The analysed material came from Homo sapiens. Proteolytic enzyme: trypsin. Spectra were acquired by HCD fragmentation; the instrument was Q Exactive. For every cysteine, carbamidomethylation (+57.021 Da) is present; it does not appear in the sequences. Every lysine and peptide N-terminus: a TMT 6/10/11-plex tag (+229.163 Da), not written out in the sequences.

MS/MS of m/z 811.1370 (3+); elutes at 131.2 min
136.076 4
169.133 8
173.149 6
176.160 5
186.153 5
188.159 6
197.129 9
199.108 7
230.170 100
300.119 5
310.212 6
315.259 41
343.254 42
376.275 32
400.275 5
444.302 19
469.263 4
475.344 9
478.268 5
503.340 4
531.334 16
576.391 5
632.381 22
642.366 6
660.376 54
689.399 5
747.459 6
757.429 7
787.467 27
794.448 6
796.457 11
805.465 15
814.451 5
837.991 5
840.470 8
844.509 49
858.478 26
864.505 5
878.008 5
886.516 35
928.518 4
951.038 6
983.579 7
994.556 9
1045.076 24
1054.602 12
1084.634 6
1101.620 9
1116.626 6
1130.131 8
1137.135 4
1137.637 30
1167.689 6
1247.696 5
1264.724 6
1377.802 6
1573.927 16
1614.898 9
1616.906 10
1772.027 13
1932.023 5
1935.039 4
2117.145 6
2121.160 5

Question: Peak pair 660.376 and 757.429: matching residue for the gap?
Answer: The match is proline (P): gap 97.053, residue mass 97.053.

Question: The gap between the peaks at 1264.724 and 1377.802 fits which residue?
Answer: Taking the difference yields 113.078, in agreement with leucine or isoleucine (L/I), residue mass 113.084.

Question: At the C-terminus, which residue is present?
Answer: Lysine (K)

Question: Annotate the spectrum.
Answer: y1 376.275, y2 475.344, y3 576.391, y5 747.459, y6 844.509, y9 1264.724, y10 1377.802, y12 1573.927, y12++ 787.467, y13++ 837.991, y14 1772.027, y14++ 886.516, y15++ 951.038, y16++ 994.556, y17++ 1045.076, b1 343.254, b2 444.302, b3 531.334, b4 660.376, b5 757.429, b6 858.478, b8 1054.602, b9 1167.689, b12++ 794.448, b15++ 928.518, y7-NH3 983.579, y8-NH3 1084.634, y9-NH3 1247.696, y14-NH3++ 878.008, b4-H2O 642.366, b6-H2O 840.470, a1 315.259, a3 503.340, a4 632.381, precursor-NH3+++ 805.465, internal PV-CO 169.133, internal PV 197.129, internal PT 199.108, internal PVI 310.212, immonium Y 136.076, cleaved tag 230.170

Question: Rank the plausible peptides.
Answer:
* ITSEPTPVIYTRPGNTVK (0.99)

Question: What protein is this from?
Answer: Matrix-remodeling-associated protein 5 (MXRA5, Q9NR99), residues 2735 to 2752.

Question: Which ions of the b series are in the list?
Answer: b1, b2, b3, b4, b5, b6, b8, b9, b12 and b15.

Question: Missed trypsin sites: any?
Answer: No, none.